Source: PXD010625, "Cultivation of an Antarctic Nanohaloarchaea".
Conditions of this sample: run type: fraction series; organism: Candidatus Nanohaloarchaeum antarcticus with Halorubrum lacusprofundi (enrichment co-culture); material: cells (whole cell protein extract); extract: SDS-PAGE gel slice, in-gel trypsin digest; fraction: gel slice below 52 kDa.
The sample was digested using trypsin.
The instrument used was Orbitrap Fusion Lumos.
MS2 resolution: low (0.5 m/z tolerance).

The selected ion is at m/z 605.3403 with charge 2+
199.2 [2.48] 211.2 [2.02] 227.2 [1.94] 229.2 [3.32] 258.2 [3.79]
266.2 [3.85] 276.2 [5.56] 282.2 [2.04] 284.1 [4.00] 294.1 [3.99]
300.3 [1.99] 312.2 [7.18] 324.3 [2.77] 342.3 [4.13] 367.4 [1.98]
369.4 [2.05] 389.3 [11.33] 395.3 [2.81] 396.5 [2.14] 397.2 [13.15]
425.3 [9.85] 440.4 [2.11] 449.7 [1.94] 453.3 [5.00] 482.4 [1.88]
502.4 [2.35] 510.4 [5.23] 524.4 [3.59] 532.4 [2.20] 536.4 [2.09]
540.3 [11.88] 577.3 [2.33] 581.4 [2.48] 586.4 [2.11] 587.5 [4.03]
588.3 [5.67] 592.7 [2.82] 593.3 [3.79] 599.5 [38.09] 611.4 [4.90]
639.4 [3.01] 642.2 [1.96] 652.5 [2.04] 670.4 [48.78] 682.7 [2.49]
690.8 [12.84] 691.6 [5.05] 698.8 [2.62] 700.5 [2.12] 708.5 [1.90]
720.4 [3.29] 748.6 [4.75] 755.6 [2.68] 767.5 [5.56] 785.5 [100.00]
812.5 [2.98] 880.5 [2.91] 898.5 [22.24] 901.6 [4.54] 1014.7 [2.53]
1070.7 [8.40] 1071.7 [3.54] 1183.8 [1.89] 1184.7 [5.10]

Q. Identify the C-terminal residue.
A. K, lysine.

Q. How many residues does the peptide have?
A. It has 11 residues.

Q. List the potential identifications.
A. [-17.0265]-QSLLDAPIIEK, 99%

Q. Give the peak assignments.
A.
b(2)	199.2
y(2)-H2O	258.2
y(2)	276.2
a(3)	284.1
b(3)-H2O	294.1
b(3)	312.2
y(3)	389.3
a(4)	397.2
b(4)	425.3
y(4)	502.4
b(5)	540.3
y(5)-H2O	581.4
b(6)-H2O	593.3
y(5)	599.5
b(6)	611.4
y(6)-H2O	652.5
y(6)	670.4
b(7)	708.5
y(7)-H2O	767.5
y(7)	785.5
y(8)-H2O	880.5
y(8)	898.5

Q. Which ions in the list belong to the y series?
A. y2, y3, y4, y5, y6, y7 and y8.

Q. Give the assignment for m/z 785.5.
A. It is y(7) at m/z 785.5: the last 7 residues (DAPIIEK), charge 1+.